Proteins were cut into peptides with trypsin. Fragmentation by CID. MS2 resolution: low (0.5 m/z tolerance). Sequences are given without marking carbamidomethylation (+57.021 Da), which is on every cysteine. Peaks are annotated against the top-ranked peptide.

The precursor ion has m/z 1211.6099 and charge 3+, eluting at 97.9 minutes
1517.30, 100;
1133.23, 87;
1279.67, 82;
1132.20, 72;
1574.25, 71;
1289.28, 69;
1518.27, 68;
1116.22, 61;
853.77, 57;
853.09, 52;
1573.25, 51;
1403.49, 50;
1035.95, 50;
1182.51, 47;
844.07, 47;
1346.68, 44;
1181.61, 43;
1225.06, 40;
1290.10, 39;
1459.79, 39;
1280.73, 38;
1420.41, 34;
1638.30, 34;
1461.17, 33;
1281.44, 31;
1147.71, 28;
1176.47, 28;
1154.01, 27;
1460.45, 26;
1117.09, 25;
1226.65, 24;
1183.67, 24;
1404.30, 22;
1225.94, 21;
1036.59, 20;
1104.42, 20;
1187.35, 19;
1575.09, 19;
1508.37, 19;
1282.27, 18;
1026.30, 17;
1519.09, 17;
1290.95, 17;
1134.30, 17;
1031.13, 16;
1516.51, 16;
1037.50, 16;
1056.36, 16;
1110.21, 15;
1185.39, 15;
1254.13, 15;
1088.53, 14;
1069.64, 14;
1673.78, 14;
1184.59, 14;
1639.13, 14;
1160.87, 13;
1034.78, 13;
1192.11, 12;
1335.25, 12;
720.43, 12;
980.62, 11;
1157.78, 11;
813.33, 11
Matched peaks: 844.07 (y13++), 980.62 (y16++), 1031.13 (y17++), 1034.78 (y8+), 1056.36 (b10+), 1088.53 (y18++), 1116.22 (y29+++), 1132.20 (y19++), 1147.71 (y9+), 1181.61 (y20++), 1225.06 (y21++), 1289.28 (y22++), 1459.79 (y25++), 1573.25 (y27++), 1638.30 (y28++), 1673.78 (b16+)
What it could be:
1. SSIAELNNNIQSVSDTSSVTFQYLTLLKDMWK (prob. 0.90)
Modified residues: none; Chemical formula: C160H254N40O54S; Calculated monoisotopic mass: 3631.8080 Da; Precursor error: -0.0 ppm; Explained intensity: 28%; Bond coverage: 14 of 31; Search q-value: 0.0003; Measured neutral mass: 3631.808 Da; Stretches of unproven order: S1-I3, L6-N7, N8-I10, S17-V19, T20-Y23, T25-K32